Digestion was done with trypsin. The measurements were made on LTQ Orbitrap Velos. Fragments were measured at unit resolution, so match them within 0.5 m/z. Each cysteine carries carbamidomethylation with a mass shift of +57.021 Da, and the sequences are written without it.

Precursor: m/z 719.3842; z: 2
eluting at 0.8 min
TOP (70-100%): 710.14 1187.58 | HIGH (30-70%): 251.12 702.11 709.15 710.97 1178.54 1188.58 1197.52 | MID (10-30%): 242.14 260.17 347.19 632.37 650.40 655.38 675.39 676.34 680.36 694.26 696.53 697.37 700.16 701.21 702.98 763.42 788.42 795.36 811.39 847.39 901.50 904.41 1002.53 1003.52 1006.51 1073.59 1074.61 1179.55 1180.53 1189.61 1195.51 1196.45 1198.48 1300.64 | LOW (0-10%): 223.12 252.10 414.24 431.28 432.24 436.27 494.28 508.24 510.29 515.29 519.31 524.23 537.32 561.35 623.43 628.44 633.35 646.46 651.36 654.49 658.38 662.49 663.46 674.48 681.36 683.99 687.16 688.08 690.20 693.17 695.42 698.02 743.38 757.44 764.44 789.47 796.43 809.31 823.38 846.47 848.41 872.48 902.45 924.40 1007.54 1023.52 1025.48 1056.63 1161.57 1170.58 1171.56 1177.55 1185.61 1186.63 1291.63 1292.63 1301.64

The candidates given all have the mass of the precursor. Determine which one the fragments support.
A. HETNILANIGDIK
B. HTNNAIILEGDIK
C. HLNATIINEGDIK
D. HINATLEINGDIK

Option C.

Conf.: almost certain
Annotation:
260.17  y2 +IK
432.24  y4 +GD
561.35  y5 +E
675.39  y6 +N
788.42  y7 +I
901.50  y8 +I
1002.53  y9 +T
1073.59  y10 +A
1187.58  y11 +N
1300.64  y12 +L
251.12  b2 +HL
436.27  b4 +NA
650.40  b6 +TI
763.42  b7 +I
1006.51  b9 +NE
1178.54  b11 +GD
1291.63  b12 +I
646.46  b12^2
242.14  y2-18
414.24  y4-18
658.38  y6-17
1056.63  y10-17
1170.58  y11-17
347.19  b3-18
519.31  b5-18
632.37  b6-18
1161.57  b11-17
223.12  a2
710.14  p-18^2
651.36  b6 M+1
676.34  y6 M+1
764.44  b7 M+1
789.47  y7 M+1
902.45  y8 M+1
1003.52  y9 M+1
1007.54  b9 M+1
1074.61  y10 M+1
1171.56  y11-17 M+1
1179.55  b11 M+1
1188.58  y11 M+1
1292.63  b12 M+1
1301.64  y12 M+1